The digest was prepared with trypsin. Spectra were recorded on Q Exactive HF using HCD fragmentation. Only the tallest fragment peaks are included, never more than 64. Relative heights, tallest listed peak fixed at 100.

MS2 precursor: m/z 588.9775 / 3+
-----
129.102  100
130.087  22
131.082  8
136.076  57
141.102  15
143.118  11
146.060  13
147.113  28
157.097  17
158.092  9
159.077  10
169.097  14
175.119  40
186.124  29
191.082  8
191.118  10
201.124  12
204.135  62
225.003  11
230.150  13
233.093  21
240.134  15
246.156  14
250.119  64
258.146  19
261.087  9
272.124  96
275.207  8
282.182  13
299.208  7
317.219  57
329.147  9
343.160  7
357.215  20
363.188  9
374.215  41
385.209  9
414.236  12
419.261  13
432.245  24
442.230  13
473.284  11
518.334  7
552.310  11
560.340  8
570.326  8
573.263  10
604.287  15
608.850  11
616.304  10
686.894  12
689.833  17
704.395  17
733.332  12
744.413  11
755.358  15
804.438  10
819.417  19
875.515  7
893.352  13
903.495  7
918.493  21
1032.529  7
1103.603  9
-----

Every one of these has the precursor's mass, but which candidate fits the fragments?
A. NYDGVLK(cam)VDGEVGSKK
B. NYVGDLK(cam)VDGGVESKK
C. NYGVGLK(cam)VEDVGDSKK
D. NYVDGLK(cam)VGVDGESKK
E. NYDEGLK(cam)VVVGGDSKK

A fits best.

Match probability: 90%
Fragment matches: 129.102: y1-18 | 130.087: y1-17 | 136.076: immonium Y | 147.113: y1 | 250.119: a2 | 261.087: b2-17 | 272.124: int DGV | 275.207: y2 | 343.160: int GEVG | 385.209: int DGVL | 419.261: y4 | 518.334: y5 | 552.310: y10^2 | 608.850: y11^2 | 686.894: y13^2 | 704.395: y7 | 744.413: y14^2 | 819.417: y8 | 918.493: y9 | 1103.603: y10